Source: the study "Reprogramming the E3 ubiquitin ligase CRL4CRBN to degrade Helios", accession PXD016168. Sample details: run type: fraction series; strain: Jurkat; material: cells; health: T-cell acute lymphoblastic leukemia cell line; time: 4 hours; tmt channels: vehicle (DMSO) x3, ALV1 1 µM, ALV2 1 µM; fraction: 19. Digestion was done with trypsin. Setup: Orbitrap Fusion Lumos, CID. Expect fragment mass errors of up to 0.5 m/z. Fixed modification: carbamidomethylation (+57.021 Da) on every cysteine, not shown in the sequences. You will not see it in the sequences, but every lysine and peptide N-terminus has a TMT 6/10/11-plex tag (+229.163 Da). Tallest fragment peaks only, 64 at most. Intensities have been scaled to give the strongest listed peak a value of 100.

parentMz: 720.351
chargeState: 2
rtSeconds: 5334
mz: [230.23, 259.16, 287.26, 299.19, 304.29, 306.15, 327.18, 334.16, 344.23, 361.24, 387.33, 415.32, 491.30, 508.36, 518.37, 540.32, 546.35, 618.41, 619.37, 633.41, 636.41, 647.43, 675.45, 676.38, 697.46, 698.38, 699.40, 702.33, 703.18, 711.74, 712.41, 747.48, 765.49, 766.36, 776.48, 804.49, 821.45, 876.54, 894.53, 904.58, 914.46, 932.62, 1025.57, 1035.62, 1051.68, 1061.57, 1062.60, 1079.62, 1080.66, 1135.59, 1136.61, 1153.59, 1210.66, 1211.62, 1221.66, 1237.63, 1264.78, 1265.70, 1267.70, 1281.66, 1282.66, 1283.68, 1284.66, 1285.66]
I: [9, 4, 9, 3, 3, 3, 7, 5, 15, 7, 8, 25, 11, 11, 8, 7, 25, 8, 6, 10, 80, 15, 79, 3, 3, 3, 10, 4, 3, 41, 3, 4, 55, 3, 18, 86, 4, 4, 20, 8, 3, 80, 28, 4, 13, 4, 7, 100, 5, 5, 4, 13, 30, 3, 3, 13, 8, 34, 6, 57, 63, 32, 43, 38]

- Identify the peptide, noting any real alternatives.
    GQMEEQFWR (99%)

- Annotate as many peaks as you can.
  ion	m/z
a1	259.16
b1	287.26
y2-NH3	344.23
y2	361.24
a2	387.33
b2	415.32
y3-NH3	491.30
y3	508.36
a3	518.37
b3	546.35
y4-H2O	618.41
y4	636.41
a4	647.43
b4	675.45
b4 isotope	676.38
precursor-H2O++	711.74
y5-H2O	747.48
y5	765.49
y5 isotope	766.36
a5	776.48
b5	804.49
y6-H2O	876.54
y6	894.53
a6	904.58
b6-H2O	914.46
b6	932.62
y7	1025.57
b7-H2O	1061.57
b7-NH3	1062.60
b7	1079.62
b7 isotope	1080.66
y8-H2O	1135.59
y8	1153.59
b8	1265.70

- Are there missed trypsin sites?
  Missed sites: 0.

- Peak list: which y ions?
  y2, y3, y4, y5, y6, y7 and y8.